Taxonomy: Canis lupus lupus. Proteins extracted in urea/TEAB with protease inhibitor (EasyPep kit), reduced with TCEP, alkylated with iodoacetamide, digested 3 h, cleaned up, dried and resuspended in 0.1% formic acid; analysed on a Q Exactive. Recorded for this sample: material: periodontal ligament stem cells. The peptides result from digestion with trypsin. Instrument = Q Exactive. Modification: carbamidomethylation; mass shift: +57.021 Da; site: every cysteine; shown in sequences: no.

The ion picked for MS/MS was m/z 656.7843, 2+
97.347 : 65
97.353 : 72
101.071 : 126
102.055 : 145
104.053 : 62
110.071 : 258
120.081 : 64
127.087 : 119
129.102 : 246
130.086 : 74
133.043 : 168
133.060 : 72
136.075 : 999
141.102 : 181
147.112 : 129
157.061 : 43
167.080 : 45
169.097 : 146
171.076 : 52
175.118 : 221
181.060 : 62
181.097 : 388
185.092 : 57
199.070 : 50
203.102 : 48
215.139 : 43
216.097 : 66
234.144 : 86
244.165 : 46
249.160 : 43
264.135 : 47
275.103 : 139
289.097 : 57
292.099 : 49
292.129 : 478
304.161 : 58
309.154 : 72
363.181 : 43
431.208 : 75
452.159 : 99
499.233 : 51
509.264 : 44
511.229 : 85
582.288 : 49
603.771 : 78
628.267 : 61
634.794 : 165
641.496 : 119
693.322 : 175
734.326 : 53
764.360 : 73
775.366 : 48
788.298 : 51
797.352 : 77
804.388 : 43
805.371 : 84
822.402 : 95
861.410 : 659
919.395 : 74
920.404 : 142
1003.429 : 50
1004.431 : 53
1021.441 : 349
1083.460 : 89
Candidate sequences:
* YQCPAGCLESK, probability 99%
Theoretical neutral mass: 1311.5588 Da | Matched intensity: 58% | Bonds covered: 6 of 10 | Protein's organism: Canis lupus | Stretches of unproven order: Y1-Q2, G6-E9
Peak assignments: y1+ 147.112, y2+ 234.144, y6+ 693.322, y7+ 764.360, y8+ 861.410, y8++ 431.208, y9+ 1021.441, y9++ 511.229, b2+ 292.129, b3+ 452.159, y1-H2O+ 129.102, y1-NH3+ 130.086, y9-H2O+ 1003.429, b2-NH3+ 275.103, a2+ 264.135, internal PA-CO 141.102, internal PA 169.097, internal QC 289.097, internal PAGCL 499.233, immonium Q 101.071, immonium E 102.055, immonium C(cam) 133.043, immonium Y 136.075, y9-H2O+ 13C 1004.431